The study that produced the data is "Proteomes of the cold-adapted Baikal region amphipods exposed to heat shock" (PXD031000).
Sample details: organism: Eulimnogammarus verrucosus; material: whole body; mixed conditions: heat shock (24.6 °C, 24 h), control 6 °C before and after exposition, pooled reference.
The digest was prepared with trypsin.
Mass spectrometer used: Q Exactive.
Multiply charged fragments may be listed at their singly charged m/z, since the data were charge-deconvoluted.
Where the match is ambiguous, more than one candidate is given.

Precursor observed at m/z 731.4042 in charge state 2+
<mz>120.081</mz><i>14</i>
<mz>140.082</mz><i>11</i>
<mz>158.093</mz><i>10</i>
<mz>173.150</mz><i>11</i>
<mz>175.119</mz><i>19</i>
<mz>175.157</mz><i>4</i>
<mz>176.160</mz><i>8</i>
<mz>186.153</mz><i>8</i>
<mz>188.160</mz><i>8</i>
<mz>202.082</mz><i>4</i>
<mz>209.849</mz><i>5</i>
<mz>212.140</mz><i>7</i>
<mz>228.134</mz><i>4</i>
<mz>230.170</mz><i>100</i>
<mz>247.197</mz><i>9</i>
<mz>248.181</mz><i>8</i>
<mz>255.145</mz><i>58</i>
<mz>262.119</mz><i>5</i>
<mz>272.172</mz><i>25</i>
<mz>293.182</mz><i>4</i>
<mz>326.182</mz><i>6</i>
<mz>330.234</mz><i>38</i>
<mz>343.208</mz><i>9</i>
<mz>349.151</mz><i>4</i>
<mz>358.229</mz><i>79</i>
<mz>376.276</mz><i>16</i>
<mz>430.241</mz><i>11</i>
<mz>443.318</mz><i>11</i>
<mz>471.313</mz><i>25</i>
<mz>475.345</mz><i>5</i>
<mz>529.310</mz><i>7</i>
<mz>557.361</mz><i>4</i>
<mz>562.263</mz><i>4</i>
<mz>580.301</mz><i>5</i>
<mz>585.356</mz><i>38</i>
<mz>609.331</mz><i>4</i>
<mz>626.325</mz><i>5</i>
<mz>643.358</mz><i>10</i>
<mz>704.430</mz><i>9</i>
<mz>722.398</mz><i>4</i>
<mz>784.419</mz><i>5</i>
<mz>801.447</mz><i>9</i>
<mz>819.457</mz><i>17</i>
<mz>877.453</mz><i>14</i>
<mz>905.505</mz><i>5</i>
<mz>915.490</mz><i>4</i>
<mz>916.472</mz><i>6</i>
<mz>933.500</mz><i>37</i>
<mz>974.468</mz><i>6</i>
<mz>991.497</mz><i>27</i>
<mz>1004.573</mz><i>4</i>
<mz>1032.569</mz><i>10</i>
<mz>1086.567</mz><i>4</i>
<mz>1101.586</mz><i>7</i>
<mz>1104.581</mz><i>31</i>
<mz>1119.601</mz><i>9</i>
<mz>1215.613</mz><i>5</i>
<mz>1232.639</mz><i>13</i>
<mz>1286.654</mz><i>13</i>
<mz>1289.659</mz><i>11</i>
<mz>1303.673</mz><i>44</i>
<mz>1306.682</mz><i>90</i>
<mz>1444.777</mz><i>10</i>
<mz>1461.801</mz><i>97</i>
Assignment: [TMT6plex]-QINFSNVSAPR [0.99]
PTMs: a TMT 6/10/11-plex tag on the N-terminus; Calculated monoisotopic mass: 1460.7939 Da; Share of listed intensity explained: 71%; Backbone bonds with an ion: 9 of 10; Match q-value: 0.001; Neutral mass: 1460.794 Da
Fragment annotation: tag ion 230.17; precursor 1461.80; b1 358.23; y2-NH3 255.15; a1 330.23; b3 585.36; b6 933.50; y10 1104.58; y9 991.50; y2 272.17; b2 471.31; y1 175.12; b5 819.46; y8 877.45; immonium F 120.08; a2 443.32; y4 430.24; y1-NH3 158.09; b7 1032.57; y6 643.36; b8 1119.60; b5-H2O 801.45; y3 343.21; b8-H2O 1101.59; y5 529.31; y3-NH3 326.18; y9-NH3 974.47; b6-NH3 916.47; int NF 262.12; y6-NH3 626.33; a6 905.51; int NFS 349.15; int IN 228.13; precursor-H2O²⁺ 722.40; b6-H2O 915.49; a7 1004.57; y10-H2O 1086.57; a3 557.36; int SN 202.08